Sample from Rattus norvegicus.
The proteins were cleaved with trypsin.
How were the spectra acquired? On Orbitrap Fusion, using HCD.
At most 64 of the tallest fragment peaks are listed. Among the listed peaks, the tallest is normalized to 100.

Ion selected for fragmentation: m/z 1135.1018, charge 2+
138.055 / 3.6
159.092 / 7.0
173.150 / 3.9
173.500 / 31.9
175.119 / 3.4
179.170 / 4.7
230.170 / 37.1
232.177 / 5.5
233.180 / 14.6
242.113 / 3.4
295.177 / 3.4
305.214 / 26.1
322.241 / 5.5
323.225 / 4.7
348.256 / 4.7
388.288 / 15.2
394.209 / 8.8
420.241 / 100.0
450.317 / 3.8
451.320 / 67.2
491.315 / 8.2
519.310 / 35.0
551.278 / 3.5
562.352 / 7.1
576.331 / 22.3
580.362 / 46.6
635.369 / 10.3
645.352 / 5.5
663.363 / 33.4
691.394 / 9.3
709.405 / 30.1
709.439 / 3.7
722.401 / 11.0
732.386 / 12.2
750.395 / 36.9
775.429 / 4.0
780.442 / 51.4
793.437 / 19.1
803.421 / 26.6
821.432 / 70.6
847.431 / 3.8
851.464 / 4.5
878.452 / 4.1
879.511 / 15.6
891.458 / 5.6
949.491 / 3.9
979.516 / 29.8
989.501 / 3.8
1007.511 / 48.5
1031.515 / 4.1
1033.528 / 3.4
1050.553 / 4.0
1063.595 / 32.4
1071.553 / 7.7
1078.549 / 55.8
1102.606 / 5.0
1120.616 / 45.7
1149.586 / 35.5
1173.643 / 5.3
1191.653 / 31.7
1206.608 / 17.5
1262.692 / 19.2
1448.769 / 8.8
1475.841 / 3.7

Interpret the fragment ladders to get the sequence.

Precursor: m/z 1135.1018; charge: 2+; neutral mass: 2268.189 Da.

From the C-terminus, the y series, with water plus one proton (19.018) as its origin:
y1 451.320: +432.302 = K(+304.21)
y2 580.362: +129.042 = E
y3 709.405: +129.043 = E
y4 780.442: +71.037 = A
y5 879.511: +99.069 = V
y7 1063.595: +184.084 = possibly P + S
y8 1120.616: +57.021 = G
y9 1191.653: +71.037 = A
y10 1262.692: +71.039 = A
y11 1448.769: +186.077 = W
MH+ exceeds the last y ion by 820.43, corresponding to a gap of unknown composition

The b ions, taken from the N-terminus, build up from a proton (1.007):
b1 420.241: +419.234 = D with the terminal +304.21
b2 519.310: +99.069 = V
b3 576.331: +57.021 = G
b4 663.363: +87.032 = S
b5 750.395: +87.032 = S
b6 821.432: +71.037 = A
b7 1007.511: +186.079 = W
b8 1078.549: +71.038 = A
b9 1149.586: +71.037 = A
b10 1206.608: +57.022 = G

Combined: [+304.2071]-DVGSSAWAAG<184.084>VAEEK[+304.2071]. These steps give only the mass of each gap.

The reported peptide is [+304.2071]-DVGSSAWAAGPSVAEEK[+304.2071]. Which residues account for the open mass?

The gap of 184.084 is PS, calculated 184.085.
The whole peptide comes to 2268.188 Da, against 2268.189 measured.

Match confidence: very strong, 99%
Explained peaks: 159.092 -> imm W | 242.113 -> GPS internal | 305.214 -> tag ion | 420.241 -> b1 | 451.320 -> y1 | 491.315 -> a2 | 519.310 -> b2 | 562.352 -> y2-H2O | 576.331 -> b3 | 580.362 -> y2 | 635.369 -> a4 | 645.352 -> b4-H2O | 663.363 -> b4 | 691.394 -> y3-H2O | 709.405 -> y3 | 722.401 -> a5 | 732.386 -> b5-H2O | 750.395 -> b5 | 780.442 -> y4 | 793.437 -> a6 | 803.421 -> b6-H2O | 821.432 -> b6 | 847.431 -> y14^2+ | 879.511 -> y5 | 979.516 -> a7 | 989.501 -> b7-H2O | 1007.511 -> b7 | 1050.553 -> a8 | 1063.595 -> y7 | 1078.549 -> b8 | 1102.606 -> y8-H2O | 1120.616 -> y8 | 1149.586 -> b9 | 1173.643 -> y9-H2O | 1191.653 -> y9 | 1206.608 -> b10 | 1262.692 -> y10 | 1448.769 -> y11